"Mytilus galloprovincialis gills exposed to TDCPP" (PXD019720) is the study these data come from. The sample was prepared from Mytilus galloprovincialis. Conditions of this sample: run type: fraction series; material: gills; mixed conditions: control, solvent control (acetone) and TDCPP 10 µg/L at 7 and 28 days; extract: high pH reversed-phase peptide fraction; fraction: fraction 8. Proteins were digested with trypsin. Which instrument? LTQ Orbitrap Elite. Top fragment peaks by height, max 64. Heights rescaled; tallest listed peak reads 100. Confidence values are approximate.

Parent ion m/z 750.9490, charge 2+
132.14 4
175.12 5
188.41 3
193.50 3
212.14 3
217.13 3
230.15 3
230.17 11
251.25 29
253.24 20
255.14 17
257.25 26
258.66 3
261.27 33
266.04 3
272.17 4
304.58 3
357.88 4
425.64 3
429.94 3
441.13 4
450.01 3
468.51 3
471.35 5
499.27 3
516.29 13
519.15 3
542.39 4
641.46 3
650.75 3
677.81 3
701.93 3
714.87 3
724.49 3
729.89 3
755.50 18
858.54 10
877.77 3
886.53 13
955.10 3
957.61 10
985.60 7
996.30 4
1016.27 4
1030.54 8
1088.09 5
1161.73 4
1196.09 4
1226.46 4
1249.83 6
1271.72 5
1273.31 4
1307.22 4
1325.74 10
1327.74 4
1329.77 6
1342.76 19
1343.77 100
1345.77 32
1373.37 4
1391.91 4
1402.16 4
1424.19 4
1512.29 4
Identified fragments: 175.12: y1 +R | 272.17: y2 +P | 516.29: y4 +PF | 1030.54: y9 | 471.35: b2 +K[TMT6plex]L | 542.39: b3 +A | 641.46: b4 +V | 755.50: b5 +N | 886.53: b6 +M | 985.60: b7 +V | 255.14: y2-NH3 | 499.27: y4-NH3 | 858.54: a6 | 957.61: a7 | 230.17: cleaved tag
ID: K[TMT6plex]LAVNMVPFPR (confidence 45%); K[TMT6plex]IAVNMVPFPR (confidence 45%)